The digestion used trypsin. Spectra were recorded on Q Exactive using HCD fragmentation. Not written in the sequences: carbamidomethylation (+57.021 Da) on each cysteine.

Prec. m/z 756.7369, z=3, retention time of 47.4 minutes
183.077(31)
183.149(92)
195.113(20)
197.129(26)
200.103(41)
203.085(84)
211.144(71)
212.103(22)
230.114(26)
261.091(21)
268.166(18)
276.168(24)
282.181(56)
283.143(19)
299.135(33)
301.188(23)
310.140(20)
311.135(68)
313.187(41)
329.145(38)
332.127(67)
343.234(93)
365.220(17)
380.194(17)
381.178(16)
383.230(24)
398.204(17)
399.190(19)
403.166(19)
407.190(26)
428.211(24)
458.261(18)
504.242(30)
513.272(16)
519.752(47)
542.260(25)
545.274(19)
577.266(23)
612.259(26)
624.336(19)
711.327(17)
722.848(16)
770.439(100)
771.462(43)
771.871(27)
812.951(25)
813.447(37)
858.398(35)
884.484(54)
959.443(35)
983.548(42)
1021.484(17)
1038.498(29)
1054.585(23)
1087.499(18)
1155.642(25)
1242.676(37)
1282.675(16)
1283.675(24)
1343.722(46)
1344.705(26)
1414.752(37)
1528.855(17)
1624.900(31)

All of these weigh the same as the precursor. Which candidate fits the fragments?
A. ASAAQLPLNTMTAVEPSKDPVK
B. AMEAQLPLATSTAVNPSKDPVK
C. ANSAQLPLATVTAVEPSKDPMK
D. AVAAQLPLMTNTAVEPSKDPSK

Answer: B
Matches (b and y ions) = 4 for A, 15 for B, 0 for C and 2 for D.

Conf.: 0.99
Peak labels: {"770.44": "y7", "343.23": "y3", "203.09": "b2", "311.14": "EAQ-H2O internal", "332.13": "b3", "282.18": "PLA internal", "884.48": "y8", "1343.72": "y13", "983.55": "y9", "313.19": "AQL internal", "329.15": "EAQ internal", "1242.68": "y12", "813.45": "y16++ iso1", "1414.75": "y14", "299.14": "NPS internal", "1624.90": "y16", "1155.64": "y11", "812.95": "y16++", "383.23": "PLAT internal", "428.21": "PSKD internal", "1054.59": "y10", "403.17": "b4", "624.34": "PSKDPV internal", "458.26": "y4", "398.20": "VNPS internal"}